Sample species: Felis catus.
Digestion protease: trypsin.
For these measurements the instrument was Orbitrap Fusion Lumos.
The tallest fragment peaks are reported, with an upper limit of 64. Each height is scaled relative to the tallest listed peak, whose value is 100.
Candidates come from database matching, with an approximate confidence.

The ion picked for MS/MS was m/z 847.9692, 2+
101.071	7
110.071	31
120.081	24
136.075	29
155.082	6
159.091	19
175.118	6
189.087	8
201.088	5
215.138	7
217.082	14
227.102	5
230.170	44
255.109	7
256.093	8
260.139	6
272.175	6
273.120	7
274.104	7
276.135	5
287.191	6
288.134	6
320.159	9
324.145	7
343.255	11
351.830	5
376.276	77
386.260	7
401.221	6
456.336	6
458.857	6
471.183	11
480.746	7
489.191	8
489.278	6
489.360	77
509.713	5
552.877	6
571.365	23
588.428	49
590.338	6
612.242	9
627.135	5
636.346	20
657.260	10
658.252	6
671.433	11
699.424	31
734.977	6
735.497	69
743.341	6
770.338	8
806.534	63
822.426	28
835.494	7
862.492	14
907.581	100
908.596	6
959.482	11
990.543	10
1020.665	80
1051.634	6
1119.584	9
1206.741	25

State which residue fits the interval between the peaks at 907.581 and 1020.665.
The gap equals 113.084 and corresponds to leucine or isoleucine (L/I), which has a residue mass of 113.084.

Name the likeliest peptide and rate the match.
SEGNTWLTAFVLK(+229.16) (very strong, 99%)

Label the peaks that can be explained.
120.081: Imm-F
159.091: Imm-W
189.087: a(2)
215.138: int LT
217.082: b(2)
230.170: cleaved tag
255.109: int GNT-H2O
256.093: b(3)-H2O
260.139: int TW-CO
273.120: int GNT
274.104: b(3)
288.134: int TW
320.159: int TAF
376.276: y(1)
401.221: int TWL
471.183: b(5)-H2O
489.191: b(5)
489.360: y(2)
588.428: y(3)
657.260: b(6)-H2O
658.252: b(6)-NH3
735.497: y(4)
806.534: y(5)
907.581: y(6)
1020.665: y(7)
1206.741: y(8)

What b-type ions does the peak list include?
b2, b3 and b5.

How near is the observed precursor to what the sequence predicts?
The theoretical m/z is 847.9694, which gives an error of -0.2 ppm.